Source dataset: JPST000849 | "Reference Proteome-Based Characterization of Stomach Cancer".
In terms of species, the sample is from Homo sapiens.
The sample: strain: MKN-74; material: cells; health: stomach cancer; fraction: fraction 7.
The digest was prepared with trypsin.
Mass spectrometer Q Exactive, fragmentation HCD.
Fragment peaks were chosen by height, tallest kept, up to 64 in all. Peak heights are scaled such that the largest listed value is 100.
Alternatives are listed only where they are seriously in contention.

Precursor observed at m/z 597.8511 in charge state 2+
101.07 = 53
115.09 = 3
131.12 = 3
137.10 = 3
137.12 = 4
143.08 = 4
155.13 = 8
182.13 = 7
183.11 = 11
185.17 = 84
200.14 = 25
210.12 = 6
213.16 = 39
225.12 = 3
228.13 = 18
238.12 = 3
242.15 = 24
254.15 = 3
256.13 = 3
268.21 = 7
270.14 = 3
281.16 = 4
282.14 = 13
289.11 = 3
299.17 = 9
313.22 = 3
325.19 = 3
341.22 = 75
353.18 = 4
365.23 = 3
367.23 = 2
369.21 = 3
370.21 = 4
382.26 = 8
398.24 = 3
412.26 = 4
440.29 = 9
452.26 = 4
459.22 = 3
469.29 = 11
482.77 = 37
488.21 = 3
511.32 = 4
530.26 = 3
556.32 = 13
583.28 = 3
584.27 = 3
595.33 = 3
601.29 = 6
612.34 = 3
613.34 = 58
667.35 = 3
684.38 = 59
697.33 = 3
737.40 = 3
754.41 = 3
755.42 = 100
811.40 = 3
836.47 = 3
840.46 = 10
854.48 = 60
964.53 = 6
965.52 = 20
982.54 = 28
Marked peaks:
y1 +K[Label:13C(6)15N(2)]: 155.13
y2 +L: 268.21
y3 +N: 382.26
y4 +S: 469.29
y5 +S: 556.32
y6 +G: 613.34
y7 +A: 684.38
y8 +A: 755.42
y9 +V: 854.48
y10 +Q: 982.54
b2 +VI: 213.16
b3 +Q: 341.22
b4 +V: 440.29
b5 +A: 511.32
y1-H2O: 137.12
y3-NH3: 365.23
y4-NH3: 452.26
y6-H2O: 595.33
y7-NH3: 667.35
y8-H2O: 737.40
y9-H2O: 836.47
y10-H2O: 964.53
y10-NH3: 965.52
y10-H2O++: 482.77
a2: 185.17
a3: 313.22
int(AA-CO): 115.09
int(AA): 143.08
int(QV-CO): 200.14
int(QV): 228.13
int(IQ): 242.15
int(SSN): 289.11
int(QVA): 299.17
int(QVAA): 370.21
int(IQVA): 412.26
Imm-Q: 101.07
Interpretation: VIQVAAGSSNLK[Label:13C(6)15N(2)]
Posterior probability: 99%
Mass error: +1.4 ppm
Explained intensity: 87%
Bonds covered: 10 of 11
Taxon: Homo sapiens
Precursor neutral mass: 1193.688 Da